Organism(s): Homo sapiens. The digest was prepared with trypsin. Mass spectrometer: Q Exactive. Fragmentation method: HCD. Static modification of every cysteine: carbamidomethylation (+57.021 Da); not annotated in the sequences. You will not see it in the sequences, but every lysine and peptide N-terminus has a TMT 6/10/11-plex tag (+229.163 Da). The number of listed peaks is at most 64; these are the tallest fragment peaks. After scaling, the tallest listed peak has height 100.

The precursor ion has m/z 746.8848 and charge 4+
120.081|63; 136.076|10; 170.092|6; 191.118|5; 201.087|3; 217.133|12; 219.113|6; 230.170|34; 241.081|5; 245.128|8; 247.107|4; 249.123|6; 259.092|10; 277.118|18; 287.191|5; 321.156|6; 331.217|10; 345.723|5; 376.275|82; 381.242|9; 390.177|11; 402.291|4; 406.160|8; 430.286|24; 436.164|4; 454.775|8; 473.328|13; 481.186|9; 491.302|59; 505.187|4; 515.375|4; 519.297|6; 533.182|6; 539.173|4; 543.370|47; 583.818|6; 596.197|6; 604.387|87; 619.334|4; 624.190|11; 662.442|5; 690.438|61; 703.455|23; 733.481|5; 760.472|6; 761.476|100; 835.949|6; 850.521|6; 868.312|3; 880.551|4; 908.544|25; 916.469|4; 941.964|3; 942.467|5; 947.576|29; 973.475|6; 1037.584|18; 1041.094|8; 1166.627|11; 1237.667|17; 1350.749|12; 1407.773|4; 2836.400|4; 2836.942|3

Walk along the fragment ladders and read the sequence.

The precursor sits at m/z 746.8848 with charge 4+, so the neutral mass is 2983.510 Da.

Reading the y ions from the C-terminus, with water plus a proton (19.018) as the start:
y1 376.275: +357.257 = K(+229.16)
y2 491.302: +115.027 = D
y3 604.387: +113.085 = L/I
y4 703.455: +99.068 = V
y5 850.521: +147.066 = F
y6 947.576: +97.055 = P
Step from the final y ion to the whole peptide (MH+): 2036.94 = an unassigned stretch

From the N-terminus, the b series, with one proton (1.007) as its origin:
b1 331.217: +330.210 = T with the terminal +229.16
b2 430.286: +99.069 = V
b3 543.370: +113.084 = L/I
b4 690.438: +147.068 = F
b5 761.476: +71.038 = A
b6 908.544: +147.068 = F
b7 1037.584: +129.040 = E
b8 1166.627: +129.043 = E
b9 1237.667: +71.040 = A
b10 1350.749: +113.082 = L/I
b11 1407.773: +57.024 = G

Joining the ladders at b 1407.773 and y 947.576: 630.18 = an unassigned stretch

Putting the steps together: TVLFAFEEALG<630.18>PFVLDK. This is not a full sequence. Each L may be isoleucine.

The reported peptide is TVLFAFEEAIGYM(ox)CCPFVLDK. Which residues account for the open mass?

630.18 = YM(ox)C(cam)C(cam) (calculated 630.160)
The peptide's calculated mass is 2983.494 Da.

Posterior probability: 0.90
Matched peaks: 120.081 is imm(F); 136.076 is imm(Y); 191.118 is int. FA-CO; 201.087 is int. EA; 217.133 is int. PF-CO; 219.113 is int. FA; 230.170 is intact tag; 241.081 is int. EE-H2O; 245.128 is int. PF; 249.123 is int. FE-CO; 259.092 is int. EE; 277.118 is int. FE; 331.217 is b1; 376.275 is y1; 402.291 is a2; 406.160 is int. FEE; 430.286 is b2; 491.302 is y2; 515.375 is a3; 543.370 is b3; 604.387 is y3; 662.442 is a4; 690.438 is b4; 703.455 is y4; 733.481 is a5; 761.476 is b5; 850.521 is y5; 880.551 is a6; 908.544 is b6; 947.576 is y6; 1037.584 is b7; 1166.627 is b8; 1237.667 is b9; 1350.749 is b10; 1407.773 is b11